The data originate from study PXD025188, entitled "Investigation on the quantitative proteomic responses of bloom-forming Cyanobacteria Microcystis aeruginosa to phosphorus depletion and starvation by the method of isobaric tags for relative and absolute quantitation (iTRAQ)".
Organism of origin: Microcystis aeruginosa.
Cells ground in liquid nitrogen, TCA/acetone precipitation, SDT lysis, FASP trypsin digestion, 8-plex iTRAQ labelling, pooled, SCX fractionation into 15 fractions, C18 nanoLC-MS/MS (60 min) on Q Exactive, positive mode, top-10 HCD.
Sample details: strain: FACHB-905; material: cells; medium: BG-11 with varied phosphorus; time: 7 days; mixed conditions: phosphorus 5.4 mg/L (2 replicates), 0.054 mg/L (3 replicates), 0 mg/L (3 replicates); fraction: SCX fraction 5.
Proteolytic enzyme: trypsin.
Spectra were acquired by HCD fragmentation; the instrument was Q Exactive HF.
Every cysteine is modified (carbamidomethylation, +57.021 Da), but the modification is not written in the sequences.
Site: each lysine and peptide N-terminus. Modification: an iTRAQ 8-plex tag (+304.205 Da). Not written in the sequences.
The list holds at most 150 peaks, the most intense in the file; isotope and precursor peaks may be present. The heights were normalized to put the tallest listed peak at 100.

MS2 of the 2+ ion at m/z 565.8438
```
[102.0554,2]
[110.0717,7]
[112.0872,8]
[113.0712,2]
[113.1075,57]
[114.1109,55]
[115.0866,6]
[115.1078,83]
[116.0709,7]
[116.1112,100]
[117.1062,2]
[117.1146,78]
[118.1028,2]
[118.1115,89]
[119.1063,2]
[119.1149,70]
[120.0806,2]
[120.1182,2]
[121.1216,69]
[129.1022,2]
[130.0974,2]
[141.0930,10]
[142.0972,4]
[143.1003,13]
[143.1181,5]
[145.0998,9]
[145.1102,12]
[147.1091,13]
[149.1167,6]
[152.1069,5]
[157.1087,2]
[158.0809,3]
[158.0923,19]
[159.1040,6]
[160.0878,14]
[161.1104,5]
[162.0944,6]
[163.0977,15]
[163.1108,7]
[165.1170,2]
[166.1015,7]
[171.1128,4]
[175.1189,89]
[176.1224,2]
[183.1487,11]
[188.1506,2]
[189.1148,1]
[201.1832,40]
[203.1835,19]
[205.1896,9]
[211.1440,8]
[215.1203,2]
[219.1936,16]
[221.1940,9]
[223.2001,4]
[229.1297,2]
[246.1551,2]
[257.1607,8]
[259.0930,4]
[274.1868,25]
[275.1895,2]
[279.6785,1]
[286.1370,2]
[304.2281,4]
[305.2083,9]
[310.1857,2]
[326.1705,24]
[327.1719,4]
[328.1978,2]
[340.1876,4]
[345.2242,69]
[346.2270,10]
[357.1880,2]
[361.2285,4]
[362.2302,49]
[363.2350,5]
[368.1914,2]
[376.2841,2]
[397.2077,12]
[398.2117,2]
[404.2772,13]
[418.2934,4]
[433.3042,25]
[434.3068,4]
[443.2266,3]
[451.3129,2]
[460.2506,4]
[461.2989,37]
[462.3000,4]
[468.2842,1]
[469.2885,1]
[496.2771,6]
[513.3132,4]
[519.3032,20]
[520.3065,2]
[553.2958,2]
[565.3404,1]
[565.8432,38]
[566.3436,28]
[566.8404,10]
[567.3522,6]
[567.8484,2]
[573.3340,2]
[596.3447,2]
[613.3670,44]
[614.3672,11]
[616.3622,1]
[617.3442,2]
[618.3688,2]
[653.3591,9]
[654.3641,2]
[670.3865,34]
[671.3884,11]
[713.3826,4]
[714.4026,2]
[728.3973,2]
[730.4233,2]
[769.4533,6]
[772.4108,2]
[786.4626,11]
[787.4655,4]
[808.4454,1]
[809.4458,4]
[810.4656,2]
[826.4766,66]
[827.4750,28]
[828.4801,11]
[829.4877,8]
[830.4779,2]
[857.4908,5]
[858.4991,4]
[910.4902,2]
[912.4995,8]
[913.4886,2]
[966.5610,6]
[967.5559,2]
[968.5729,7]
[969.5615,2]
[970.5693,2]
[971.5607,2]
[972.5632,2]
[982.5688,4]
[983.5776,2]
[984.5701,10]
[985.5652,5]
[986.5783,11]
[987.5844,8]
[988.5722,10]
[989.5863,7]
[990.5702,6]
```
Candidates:
1. GVPLDAVR: high, 99%
Modified residues: only the fixed ones
Molecular formula: C43[13C]7H87N14[15N]O14
Calculated monoisotopic mass: 1129.6762 Da
Cleavages seen: 7 of 7
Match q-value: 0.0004
From protein: DUF1611 domain-containing protein (MAE_19650, B0JXG0)
Residues: 198-205
Taxon: Microcystis aeruginosa
Stretches of unproven order: none
Peak identities:
- immonium R-NH3, 112.09
- tag reporter, 113.11
- tag reporter, 114.11
- tag reporter, 115.11
- tag reporter, 116.11
- tag reporter, 117.11
- tag reporter, 117.11
- tag reporter, 118.10
- tag reporter, 118.11
- tag reporter, 119.11
- tag reporter, 119.11
- tag reporter, 120.12
- tag reporter, 121.12
- y1-H2O, 157.11
- y1-NH3, 158.09
- y1, 175.12
- y1 M+1, 176.12
- y2-NH3, 257.16
- y2, 274.19
- y2 M+1, 275.19
- internal DAV, 286.14
- internal PLD, 326.17
- internal PLD M+1, 327.17
- y3-NH3, 328.20
- y3, 345.22
- y3 M+1, 346.23
- b1, 362.23
- b1 M+1, 363.24
- internal PLDA, 397.21
- internal PLDA M+1, 398.21
- a2, 433.30
- a2 M+1, 434.31
- y4-NH3, 443.23
- y4, 460.25
- b2, 461.30
- b2 M+1, 462.30
- internal PLDAV, 496.28
- parent^2, 565.84
- parent^2 M+1, 566.34
- parent^2 M+2, 566.84
- y5, 573.33
- y6-NH3, 653.36
- y6-NH3 M+1, 654.36
- y6, 670.39
- y6 M+1, 671.39
- y7, 769.45
- b5, 786.46
- b5 M+1, 787.47
- b6, 857.49
- b6 M+1, 858.50